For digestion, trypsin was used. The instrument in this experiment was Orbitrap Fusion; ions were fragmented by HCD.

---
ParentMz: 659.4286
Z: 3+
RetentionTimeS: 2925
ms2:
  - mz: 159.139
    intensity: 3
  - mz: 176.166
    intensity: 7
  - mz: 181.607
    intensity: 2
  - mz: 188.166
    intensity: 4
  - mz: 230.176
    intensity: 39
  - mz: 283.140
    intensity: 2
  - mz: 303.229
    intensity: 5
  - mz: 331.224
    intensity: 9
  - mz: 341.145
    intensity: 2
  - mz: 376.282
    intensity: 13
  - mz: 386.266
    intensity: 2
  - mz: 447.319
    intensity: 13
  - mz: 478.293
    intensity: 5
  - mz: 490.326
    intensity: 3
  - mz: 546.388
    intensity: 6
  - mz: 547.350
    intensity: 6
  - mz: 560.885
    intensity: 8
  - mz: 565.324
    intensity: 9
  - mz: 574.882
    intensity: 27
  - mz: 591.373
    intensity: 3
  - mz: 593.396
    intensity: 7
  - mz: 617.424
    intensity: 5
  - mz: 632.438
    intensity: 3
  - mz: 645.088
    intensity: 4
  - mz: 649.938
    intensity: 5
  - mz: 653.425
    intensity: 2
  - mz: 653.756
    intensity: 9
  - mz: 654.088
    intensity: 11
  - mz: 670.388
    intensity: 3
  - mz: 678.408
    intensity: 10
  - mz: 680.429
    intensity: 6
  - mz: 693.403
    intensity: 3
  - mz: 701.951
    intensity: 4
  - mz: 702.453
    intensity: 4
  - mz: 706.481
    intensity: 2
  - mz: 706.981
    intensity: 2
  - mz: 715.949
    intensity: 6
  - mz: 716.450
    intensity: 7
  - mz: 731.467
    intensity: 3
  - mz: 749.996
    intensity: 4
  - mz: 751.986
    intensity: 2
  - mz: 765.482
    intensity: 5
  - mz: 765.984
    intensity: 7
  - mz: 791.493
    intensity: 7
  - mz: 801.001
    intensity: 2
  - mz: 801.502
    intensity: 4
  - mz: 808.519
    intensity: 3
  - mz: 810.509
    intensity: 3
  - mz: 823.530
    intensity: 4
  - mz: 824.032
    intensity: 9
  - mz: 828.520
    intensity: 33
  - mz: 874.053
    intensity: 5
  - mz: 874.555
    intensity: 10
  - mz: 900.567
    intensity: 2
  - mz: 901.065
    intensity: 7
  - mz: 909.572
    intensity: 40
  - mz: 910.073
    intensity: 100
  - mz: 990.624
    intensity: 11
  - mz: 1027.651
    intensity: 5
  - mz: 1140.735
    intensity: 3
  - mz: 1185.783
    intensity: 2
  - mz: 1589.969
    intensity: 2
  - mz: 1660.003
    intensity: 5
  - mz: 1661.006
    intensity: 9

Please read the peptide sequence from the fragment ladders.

The precursor m/z of 659.4286 at charge 3+ translates to a neutral mass of 1975.264 Da.

y series (read from the C-terminus; start 19.018, water plus a proton):
y1 376.282: +357.264 = K(+229.16)
y2 447.319: +71.037 = A
y3 546.388: +99.069 = V
y4 617.424: +71.036 = A
y5 731.467: +114.043 = N
y6 828.520: +97.053 = P
y7 1185.783: +357.263 = K(+229.16)
Remainder from the last y ion to MH+: 790.49 = a gap (residues unknown)

b series from the N-terminal end, starting value H+ (1.007):
b1 331.224: +330.217 = T with the terminal +229.16
b2 478.293: +147.069 = F
b3 565.324: +87.031 = S
b4 678.408: +113.084 = L/I
b5 791.493: +113.085 = L/I

Matched peptide: [TMT6plex]-TFSIIK[TMT6plex]PNAVAK[TMT6plex]. Calculated mass: 1975.244 Da. The mass differences alone cannot distinguish L from I.

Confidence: confident
Peak annotations:
ion	m/z
y1	376.28
y2	447.32
y3	546.39
y4	617.42
y5	731.47
y6	828.52
y7	1185.78
y7 2+	593.40
y8 2+	649.94
y9 2+	706.48
y10 2+	750.00
y11 2+	823.53
b1	331.22
b2	478.29
b3	565.32
b4	678.41
b5	791.49
b6 2+	574.88
b8 2+	680.43
b9 2+	715.95
b10 2+	765.48
b11 2+	801.00
a1	303.23
precursor-H2O 3+	653.43
precursor-NH3 3+	653.76
precursor-NH3 3+ 13C	654.09
y9 2+ 13C	706.98
b9 2+ 13C	716.45
b10 2+ 13C	765.98
b11 2+ 13C	801.50